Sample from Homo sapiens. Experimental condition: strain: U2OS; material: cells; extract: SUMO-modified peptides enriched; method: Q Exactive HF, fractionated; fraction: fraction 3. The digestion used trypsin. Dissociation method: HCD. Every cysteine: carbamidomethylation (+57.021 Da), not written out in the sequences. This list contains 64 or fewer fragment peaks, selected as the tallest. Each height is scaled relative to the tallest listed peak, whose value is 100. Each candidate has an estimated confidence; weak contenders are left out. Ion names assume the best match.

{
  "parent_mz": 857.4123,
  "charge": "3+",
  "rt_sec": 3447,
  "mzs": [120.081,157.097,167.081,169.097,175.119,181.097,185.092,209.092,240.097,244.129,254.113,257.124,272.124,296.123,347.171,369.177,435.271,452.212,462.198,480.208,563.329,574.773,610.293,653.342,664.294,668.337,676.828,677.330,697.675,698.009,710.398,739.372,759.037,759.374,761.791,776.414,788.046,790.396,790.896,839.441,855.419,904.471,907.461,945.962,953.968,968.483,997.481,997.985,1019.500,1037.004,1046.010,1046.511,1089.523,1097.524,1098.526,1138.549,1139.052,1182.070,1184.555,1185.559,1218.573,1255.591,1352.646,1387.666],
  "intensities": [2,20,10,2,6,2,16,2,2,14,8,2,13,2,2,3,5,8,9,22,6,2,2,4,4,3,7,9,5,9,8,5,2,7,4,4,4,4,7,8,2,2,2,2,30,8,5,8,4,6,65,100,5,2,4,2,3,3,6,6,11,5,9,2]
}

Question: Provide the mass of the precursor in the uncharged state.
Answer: Using (m/z − 1.00728) × 3, the mass is 2569.215 Da.

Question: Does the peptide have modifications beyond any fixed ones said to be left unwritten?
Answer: Yes, report cyclisation to pyroglutamate on the N-terminus.

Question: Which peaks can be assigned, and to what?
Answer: 175.119 -> y1 +R | 435.271 -> y3 +FL | 563.329 -> y4 +Q | 710.398 -> y5 +F | 839.441 -> y6 +E | 968.483 -> y7 +E | 1097.524 -> y8 +E | 1184.555 -> y9 +S | 1255.591 -> y10 +A | 1352.646 -> y11 +P | 676.828 -> y11²⁺ | 790.396 -> y13²⁺ +RA | 953.968 -> y16²⁺ +PTE | 997.481 -> y17²⁺ +S | 1046.010 -> y18²⁺ +P | 1089.523 -> y19²⁺ +S | 759.037 -> y20³⁺ +P | 788.046 -> y21³⁺ +S | 209.092 -> b2 +(pyro)-QP | 296.123 -> b3 +S | 480.208 -> b5 +PS | 664.294 -> b7 +PS | 1218.573 -> b12 | 1037.004 -> y18-H2O²⁺ | 462.198 -> b5-H2O | 181.097 -> a2 | 452.212 -> a5 | 157.097 -> PS-CO internal | 167.081 -> PS-H2O internal | 169.097 -> AP internal | 185.092 -> PS internal | 254.113 -> SPS-H2O internal | 272.124 -> SPS internal | 369.177 -> PSPS internal | 668.337 -> PSPTER internal | 120.081 -> F immonium | 677.330 -> y11²⁺ isotope | 997.985 -> y17²⁺ isotope | 1046.511 -> y18²⁺ isotope | 1185.559 -> y9 isotope

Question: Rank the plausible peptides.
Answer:
- (pyro)-QPSPSPSPTERAPASEEEFQFLR (confidence 99%)